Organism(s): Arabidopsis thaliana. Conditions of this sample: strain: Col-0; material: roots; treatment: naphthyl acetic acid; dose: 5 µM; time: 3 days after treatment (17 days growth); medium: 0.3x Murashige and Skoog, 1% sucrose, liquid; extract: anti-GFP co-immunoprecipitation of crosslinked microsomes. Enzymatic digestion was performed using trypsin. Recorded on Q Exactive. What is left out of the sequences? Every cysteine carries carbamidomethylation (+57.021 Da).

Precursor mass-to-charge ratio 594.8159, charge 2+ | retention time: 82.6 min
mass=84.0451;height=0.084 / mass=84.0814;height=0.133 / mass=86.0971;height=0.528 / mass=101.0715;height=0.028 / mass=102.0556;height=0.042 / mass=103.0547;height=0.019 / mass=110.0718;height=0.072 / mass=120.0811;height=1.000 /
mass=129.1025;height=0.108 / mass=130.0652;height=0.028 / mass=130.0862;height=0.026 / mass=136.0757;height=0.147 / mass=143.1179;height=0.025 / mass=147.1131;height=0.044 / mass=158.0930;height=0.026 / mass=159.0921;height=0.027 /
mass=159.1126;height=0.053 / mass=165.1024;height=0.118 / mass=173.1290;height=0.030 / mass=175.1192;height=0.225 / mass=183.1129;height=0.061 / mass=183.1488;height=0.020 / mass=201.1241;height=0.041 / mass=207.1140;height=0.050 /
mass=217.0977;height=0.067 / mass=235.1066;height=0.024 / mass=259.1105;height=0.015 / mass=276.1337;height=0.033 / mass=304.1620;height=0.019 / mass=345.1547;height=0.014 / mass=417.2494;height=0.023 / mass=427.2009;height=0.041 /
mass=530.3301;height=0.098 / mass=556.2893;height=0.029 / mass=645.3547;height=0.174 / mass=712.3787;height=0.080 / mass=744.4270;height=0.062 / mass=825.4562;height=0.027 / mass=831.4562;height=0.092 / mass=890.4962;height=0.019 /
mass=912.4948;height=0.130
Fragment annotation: 175.12 y1 +R, 304.16 y2 +E, 417.25 y3 +L, 530.33 y4 +L, 645.35 y5 +D, 744.43 y6 +V, 831.46 y7 +S, 158.09 y1-NH3, 427.20 b4-H2O, 84.05 a1, 183.11 a2, 207.11 internal FS-CO, 217.10 internal FS-H2O, 235.11 internal FS, 86.10 imm L/I, 101.07 imm Q, 102.06 imm E, 120.08 imm F
Top hit: [Gln->pyro-Glu]-QVFSVDLLER (confident)
Theoretical neutral mass: 1187.6186 Da | Precursor error: -1.2 ppm | Bond coverage: 7 of 9 | Neutral mass: 1187.617 Da | Order not shown by the fragments: Q1-F3